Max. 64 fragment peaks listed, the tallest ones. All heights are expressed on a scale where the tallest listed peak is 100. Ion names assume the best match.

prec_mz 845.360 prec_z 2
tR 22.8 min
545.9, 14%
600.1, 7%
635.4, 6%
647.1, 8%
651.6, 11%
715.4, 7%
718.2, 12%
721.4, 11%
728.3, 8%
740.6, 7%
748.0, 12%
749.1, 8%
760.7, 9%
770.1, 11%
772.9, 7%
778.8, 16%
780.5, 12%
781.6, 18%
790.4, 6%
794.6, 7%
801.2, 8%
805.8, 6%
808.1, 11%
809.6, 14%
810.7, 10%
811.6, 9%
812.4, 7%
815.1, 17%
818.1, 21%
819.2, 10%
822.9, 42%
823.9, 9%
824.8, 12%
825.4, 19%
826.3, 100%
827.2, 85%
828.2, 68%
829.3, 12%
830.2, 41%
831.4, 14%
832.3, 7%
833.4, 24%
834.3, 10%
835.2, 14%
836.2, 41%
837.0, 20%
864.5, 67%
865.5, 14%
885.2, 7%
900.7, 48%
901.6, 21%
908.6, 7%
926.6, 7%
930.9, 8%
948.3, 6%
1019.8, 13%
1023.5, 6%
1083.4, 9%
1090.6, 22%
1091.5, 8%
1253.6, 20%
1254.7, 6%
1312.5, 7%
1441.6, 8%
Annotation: y5 600.1, y7 826.3, y9 1083.4, y11 1312.5, y12 1441.6, y12^2+ 721.4, b7 864.5, b9 1090.6, b9^2+ 545.9, b10 1253.6, b6-H2O 718.2, precursor-H2O^2+ 836.2, b7 isotope 865.5, b9 isotope 1091.5, b10 isotope 1254.7
Best match: TFETKEQPEYDSTD
Match probability: 0.99
Alternative assignments: none found
Chemical formula: C72H104N16O31; Monoisotopic mass: 1688.7053 Da; Share of listed intensity explained: 31%; Backbone bonds with an ion: 6 of 13; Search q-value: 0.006; Observed mass: 1688.705 Da; Specificity: one end was not made by the enzyme

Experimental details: Sampled organism(s): Mus musculus. Purity check of recombinant His-tagged mouse ISM1 (isthmin 1) protein by LC-MS, counting spectra and unique peptides. A single run of the purified protein. Sample conditions: material: purified recombinant protein (ISM1-His); genotype: recombinant His-tagged Ism1; method: LC-MS, 6220 time-of-flight. The protease used was trypsin. Fragmentation was carried out by CID. Fragment masses are of low resolution, good to about 0.5 m/z.